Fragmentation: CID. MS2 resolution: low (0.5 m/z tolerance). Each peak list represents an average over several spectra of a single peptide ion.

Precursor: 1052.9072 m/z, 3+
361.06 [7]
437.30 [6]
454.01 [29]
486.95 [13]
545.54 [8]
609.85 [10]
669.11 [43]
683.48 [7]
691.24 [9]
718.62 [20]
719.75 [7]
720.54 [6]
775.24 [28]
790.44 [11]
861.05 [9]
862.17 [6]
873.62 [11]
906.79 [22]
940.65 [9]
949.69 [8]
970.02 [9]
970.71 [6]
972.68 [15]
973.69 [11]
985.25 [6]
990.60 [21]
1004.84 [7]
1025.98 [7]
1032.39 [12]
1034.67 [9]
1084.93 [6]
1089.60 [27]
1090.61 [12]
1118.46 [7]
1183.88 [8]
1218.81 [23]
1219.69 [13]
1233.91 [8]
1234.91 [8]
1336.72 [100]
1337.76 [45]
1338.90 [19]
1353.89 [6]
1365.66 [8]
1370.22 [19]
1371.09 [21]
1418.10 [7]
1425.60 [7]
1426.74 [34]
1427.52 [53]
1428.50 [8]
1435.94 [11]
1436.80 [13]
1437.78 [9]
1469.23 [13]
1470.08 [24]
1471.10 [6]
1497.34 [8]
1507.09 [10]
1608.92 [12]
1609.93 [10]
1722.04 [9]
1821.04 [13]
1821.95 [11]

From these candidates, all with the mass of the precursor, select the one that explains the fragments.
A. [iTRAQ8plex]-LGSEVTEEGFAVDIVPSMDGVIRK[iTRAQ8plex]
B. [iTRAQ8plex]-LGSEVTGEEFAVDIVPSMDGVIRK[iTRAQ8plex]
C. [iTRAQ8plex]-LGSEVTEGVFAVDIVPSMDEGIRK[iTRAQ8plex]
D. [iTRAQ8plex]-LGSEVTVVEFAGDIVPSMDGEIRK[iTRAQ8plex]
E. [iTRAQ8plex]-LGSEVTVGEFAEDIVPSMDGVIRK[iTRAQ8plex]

Answer: D
Matches among the b and y ions: 9 for A, 8 for B, 19 for C, 26 for D and 9 for E.

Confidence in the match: high
Labelled peaks: 1336.72 (y9); 1337.76 (y9 isotope); 669.11 (y9++); 454.01 (y5++); 775.24 (y11++); 1089.60 (b8); 1218.81 (b9); 906.79 (y5); 990.60 (b7); 718.62 (y10++); 1370.22 (y23++); 972.68 (b7-H2O); 1821.04 (b15); 1436.80 (b11); 1219.69 (b9 isotope); 1608.92 (b13); 1090.61 (b8 isotope); 973.69 (b7-H2O isotope); 873.62 (b6-H2O); 1435.94 (y10); 790.44 (b5); 1821.95 (b15 isotope); 1609.93 (b13 isotope); 609.85 (b9++); 1437.78 (b11 isotope); 970.02 (y15++); 861.05 (y13++); 1722.04 (b14); 1034.67 (y16++); 545.54 (b8++); 1233.91 (y20++); 1365.66 (b10); 361.06 (y3++); 683.48 (b10++); 1353.89 (b23++)